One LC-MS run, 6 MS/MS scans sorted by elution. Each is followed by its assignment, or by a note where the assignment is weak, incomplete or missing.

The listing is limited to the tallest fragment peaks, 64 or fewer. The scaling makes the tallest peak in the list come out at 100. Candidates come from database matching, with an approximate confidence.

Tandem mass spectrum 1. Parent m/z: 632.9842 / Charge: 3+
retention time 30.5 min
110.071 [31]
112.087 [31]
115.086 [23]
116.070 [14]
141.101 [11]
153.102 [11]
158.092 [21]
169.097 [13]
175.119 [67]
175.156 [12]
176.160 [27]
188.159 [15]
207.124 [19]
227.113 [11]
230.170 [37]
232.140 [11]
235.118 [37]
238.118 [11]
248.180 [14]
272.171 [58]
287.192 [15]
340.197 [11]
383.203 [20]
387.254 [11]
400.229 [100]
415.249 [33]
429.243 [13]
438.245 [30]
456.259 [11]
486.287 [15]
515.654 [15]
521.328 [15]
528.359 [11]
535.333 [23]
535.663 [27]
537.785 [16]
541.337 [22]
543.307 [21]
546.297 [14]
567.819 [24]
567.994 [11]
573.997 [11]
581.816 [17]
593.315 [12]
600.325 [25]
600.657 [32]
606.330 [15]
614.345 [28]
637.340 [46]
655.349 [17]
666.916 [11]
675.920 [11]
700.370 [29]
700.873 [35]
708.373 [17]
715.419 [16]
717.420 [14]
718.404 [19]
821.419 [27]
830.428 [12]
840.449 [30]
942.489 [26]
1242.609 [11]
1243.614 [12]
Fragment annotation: 175.119: y_1 | 232.140: y_2 | 400.229: y_4 | 287.192: b_1 | 415.249: b_2 | 486.287: b_3 | 543.307: b_4 | 614.345: b_5 | 429.243: b_7²⁺ | 546.297: b_9²⁺ | 581.816: b_10²⁺ | 158.092: y_1-NH3 | 383.203: y_4-NH3 | 637.340: y_7-H3PO4 | 708.373: y_8-H3PO4 | 942.489: y_10-H3PO4 | 593.315: y_12-H3PO4²⁺ | 840.449: b_7-NH3 | 537.785: b_9-NH3²⁺ | 700.370: b_13-H3PO4²⁺ | 387.254: a_2 | 600.325: parent-H3PO4³⁺ | 141.101: int. AP-CO | 169.097: int. AP | 207.124: int. PH-CO | 235.118: int. PH | 110.071: H immonium | 112.087: R-NH3 immonium | 230.170: cleaved tag | 600.657: parent-H3PO4³⁺ isotope | 700.873: b_13-H3PO4²⁺ isotope
Potential peptides:
  [TMT6plex]-GQAGASRPHAPGT[Phospho]PAGR - 99%

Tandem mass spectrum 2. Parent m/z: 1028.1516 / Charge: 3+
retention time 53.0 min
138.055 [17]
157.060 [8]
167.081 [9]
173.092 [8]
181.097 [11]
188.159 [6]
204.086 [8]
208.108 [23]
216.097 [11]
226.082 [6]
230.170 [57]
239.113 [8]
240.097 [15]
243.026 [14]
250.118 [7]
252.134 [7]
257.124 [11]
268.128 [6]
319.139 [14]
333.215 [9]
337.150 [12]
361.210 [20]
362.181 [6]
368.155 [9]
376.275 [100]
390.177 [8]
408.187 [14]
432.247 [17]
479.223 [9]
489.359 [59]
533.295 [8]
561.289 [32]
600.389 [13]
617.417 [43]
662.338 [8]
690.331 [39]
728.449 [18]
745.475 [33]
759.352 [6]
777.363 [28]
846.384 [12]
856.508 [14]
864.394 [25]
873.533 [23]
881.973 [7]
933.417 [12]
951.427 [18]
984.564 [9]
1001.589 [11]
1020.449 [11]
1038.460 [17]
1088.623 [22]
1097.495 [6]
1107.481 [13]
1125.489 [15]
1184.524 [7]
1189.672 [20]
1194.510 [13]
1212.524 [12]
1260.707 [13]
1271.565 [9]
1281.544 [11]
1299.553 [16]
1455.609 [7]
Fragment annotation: 376.275: y_1 | 489.359: y_2 | 617.417: y_3 | 745.475: y_4 | 873.533: y_5 | 1001.589: y_6 | 1088.623: y_7 | 1189.672: y_8 | 1260.707: y_9 | 361.210: b_1 | 432.247: b_2 | 561.289: b_3 | 690.331: b_4 | 777.363: b_5 | 864.394: b_6 | 951.427: b_7 | 1038.460: b_8 | 1125.489: b_9 | 1212.524: b_10 | 1299.553: b_11 | 600.389: y_3-NH3 | 728.449: y_4-NH3 | 856.508: y_5-NH3 | 984.564: y_6-NH3 | 759.352: b_5-H2O | 846.384: b_6-H2O | 933.417: b_7-H2O | 1020.449: b_8-H2O | 1107.481: b_9-H2O | 1194.510: b_10-H2O | 1281.544: b_11-H2O | 1455.609: b_13-H3PO4 | 333.215: a_1 | 533.295: a_3 | 662.338: a_4 | 1097.495: a_9 | 1184.524: a_10 | 1271.565: a_11 | 173.092: int. TA | 216.097: int. SQ | 257.124: int. QQ | 230.170: cleaved tag
Potential peptides:
  [TMT6plex]-MAEESSSSSSSSS[Phospho]PTAATSQQQQLK[TMT6plex] - 80%
  [TMT6plex]-MAEESSSSSSSS[Phospho]SPTAATSQQQQLK[TMT6plex] - 10%
  [TMT6plex]-MAEESSSSSSSSSPT[Phospho]AATSQQQQLK[TMT6plex] - 5%

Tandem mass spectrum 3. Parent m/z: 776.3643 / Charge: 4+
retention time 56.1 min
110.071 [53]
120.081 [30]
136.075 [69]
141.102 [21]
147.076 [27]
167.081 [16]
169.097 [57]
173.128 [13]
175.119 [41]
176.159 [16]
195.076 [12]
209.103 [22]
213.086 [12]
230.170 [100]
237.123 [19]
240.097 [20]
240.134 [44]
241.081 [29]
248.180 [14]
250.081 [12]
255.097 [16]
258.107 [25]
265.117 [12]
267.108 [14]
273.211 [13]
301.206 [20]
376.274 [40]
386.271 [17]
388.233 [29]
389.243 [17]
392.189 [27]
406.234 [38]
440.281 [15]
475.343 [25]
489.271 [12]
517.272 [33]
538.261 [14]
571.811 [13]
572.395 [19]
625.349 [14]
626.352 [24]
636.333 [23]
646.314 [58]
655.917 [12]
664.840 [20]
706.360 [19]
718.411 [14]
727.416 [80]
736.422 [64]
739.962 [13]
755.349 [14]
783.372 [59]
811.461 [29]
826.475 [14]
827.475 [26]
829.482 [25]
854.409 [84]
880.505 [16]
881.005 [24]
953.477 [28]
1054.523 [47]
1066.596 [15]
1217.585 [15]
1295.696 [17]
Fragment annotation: 175.119: y_1 | 388.233: y_3 | 517.272: y_4 | 646.314: y_5 | 783.372: y_6 | 392.189: y_6²⁺ | 854.409: y_7 | 953.477: y_8 | 1054.523: y_9 | 1217.585: y_10 | 386.271: b_1 | 440.281: b_2-NH3 | 811.461: b_6-H3PO4 | 406.234: b_6-H3PO4²⁺ | 538.261: b_8-H2O²⁺ | 571.811: b_9-H3PO4²⁺ | 636.333: b_10-H3PO4²⁺ | 664.840: b_11-H3PO4²⁺ | 755.349: b_12-H2O²⁺ | 141.102: int. AP-CO | 169.097: int. AP | 209.103: int. AH | 237.123: int. TY-CO | 240.097: int. QE-H2O | 258.107: int. QE | 265.117: int. TY | 267.108: int. HE | 110.071: H immonium | 120.081: F immonium | 136.075: Y immonium | 230.170: cleaved tag
Potential peptides:
  [TMT6plex]-RAPSTS[Phospho]PSFEGTQETYTVAHEENVR - 60%
  [TMT6plex]-RAPST[Phospho]SPSFEGTQETYTVAHEENVR - 20%
  [TMT6plex]-RAPS[Phospho]TSPSFEGTQETYTVAHEENVR - 15%

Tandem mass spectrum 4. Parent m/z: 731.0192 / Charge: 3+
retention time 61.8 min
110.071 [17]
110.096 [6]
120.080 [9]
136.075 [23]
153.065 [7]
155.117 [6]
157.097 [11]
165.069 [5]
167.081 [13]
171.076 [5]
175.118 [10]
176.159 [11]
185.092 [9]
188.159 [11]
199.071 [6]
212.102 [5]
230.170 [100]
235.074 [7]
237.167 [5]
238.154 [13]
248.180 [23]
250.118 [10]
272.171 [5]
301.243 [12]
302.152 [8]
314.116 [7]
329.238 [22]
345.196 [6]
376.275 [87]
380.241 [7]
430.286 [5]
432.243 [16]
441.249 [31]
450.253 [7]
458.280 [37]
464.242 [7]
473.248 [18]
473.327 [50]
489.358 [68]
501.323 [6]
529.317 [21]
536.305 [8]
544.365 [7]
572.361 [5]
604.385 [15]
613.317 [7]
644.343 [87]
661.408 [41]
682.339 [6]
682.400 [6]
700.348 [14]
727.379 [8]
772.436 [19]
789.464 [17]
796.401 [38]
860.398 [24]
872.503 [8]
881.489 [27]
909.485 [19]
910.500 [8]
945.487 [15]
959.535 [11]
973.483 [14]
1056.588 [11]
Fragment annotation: 376.275: y_1 | 489.358: y_2 | 604.385: y_3 | 661.408: y_4 | 789.464: y_5 | 329.238: b_1 | 458.280: b_2 | 529.317: b_3 | 644.343: b_4 | 772.436: y_5-NH3 | 872.503: y_6-CH4SO | 959.535: y_7-CH4SO | 1056.588: y_8-CH4SO | 727.379: b_5-CH4SO | 860.398: b_6-H3PO4 | 973.483: b_7-H3PO4 | 301.243: a_1 | 430.286: a_2 | 501.323: a_3 | 157.097: int. PS-CO | 167.081: int. PS-H2O | 185.092: int. PS | 235.074: int. SM[Oxidation] | 230.170: cleaved tag
Potential peptides:
  [TMT6plex]-VEADM[Oxidation]S[Phospho]LPSM[Oxidation]QGDLK[TMT6plex] - 90%
  [TMT6plex]-VEADM[Oxidation]SLPS[Phospho]M[Oxidation]QGDLK[TMT6plex] - 10%

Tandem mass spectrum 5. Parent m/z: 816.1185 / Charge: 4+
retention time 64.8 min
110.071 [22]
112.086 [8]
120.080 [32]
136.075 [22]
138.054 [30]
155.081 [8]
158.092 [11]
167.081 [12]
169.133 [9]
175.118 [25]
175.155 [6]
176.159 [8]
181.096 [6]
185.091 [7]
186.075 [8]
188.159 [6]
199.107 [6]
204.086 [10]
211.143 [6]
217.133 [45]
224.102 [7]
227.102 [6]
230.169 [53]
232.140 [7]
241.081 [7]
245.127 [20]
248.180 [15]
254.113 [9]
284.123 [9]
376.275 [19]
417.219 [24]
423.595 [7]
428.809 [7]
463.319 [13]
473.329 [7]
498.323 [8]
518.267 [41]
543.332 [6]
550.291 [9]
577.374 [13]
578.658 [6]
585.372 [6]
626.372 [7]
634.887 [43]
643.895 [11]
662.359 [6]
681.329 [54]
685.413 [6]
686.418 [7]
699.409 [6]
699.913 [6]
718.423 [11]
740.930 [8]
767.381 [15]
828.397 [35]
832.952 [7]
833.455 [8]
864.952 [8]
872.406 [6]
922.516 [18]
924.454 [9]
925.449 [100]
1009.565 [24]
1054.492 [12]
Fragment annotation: 175.118: y_1 | 232.140: y_2 | 417.219: y_4 | 518.267: y_5 | 681.329: y_6 | 828.397: y_7 | 925.449: y_8 | 1054.492: y_9 | 428.809: b_3²⁺ | 158.092: y_1-NH3 | 463.319: b_4-H3PO4²⁺ | 577.374: b_6-H3PO4²⁺ | 634.887: b_7-H3PO4²⁺ | 699.409: b_8-H3PO4²⁺ | 155.081: int. PG | 199.107: int. EP-CO | 217.133: int. PF-CO | 227.102: int. EP | 245.127: int. PF | 284.123: int. PGE | 112.086: R-NH3 immonium | 120.080: F immonium | 136.075: Y immonium | 230.169: cleaved tag | 699.913: b_8-H3PO4²⁺ isotope
Potential peptides:
  [TMT6plex]-RLK[TMT6plex]S[Phospho]VEDEM[Oxidation]DS[Phospho]PGEEPFYTGQGR - 99%

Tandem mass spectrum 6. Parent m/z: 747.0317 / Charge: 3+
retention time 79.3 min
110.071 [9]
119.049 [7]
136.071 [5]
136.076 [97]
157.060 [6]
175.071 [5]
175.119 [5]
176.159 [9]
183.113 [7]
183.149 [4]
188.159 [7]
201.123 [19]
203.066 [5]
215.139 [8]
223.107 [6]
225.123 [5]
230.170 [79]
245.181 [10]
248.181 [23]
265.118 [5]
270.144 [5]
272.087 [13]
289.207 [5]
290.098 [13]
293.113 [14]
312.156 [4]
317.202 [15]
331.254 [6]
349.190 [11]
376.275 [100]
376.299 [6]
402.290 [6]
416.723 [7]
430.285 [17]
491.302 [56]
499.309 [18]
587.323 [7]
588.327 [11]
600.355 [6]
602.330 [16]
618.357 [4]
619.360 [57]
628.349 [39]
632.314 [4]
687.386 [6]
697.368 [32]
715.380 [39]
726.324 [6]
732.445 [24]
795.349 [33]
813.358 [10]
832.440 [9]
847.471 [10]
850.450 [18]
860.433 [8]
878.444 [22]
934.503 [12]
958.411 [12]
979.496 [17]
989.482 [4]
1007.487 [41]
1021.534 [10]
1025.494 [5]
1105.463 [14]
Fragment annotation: 376.275: y_1 | 491.302: y_2 | 619.360: y_3 | 732.445: y_4 | 847.471: y_5 | 934.503: y_6 | 1021.534: y_7 | 317.202: b_1 | 430.285: b_2 | 726.324: b_4 | 813.358: b_5 | 1105.463: b_7 | 602.330: y_3-NH3 | 499.309: b_3-H3PO4 | 628.349: b_4-H3PO4 | 715.380: b_5-H3PO4 | 795.349: b_5-H2O | 878.444: b_6-H3PO4 | 958.411: b_6-H2O | 1007.487: b_7-H3PO4 | 289.207: a_1 | 402.290: a_2 | 157.060: int. SS-H2O | 175.071: int. SS | 183.113: int. LS-H2O | 201.123: int. LS | 203.066: int. SD | 265.118: int. YE-CO | 272.087: int. SSD-H2O | 290.098: int. SSD | 293.113: int. YE | 136.076: Y immonium | 230.170: cleaved tag
Potential peptides:
  [TMT6plex]-SLS[Phospho]ESYELSSDLQDK[TMT6plex] - 99%

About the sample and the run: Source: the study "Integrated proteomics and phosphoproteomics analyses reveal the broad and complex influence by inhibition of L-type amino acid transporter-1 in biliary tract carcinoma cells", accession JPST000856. Organism(s): Homo sapiens. Sample conditions: strain: KKU-100; material: biliary tract cancer cells; extract: IMAC phosphopeptide enrichment. The protease used was trypsin. Tandem mass spectra were obtained on Q Exactive.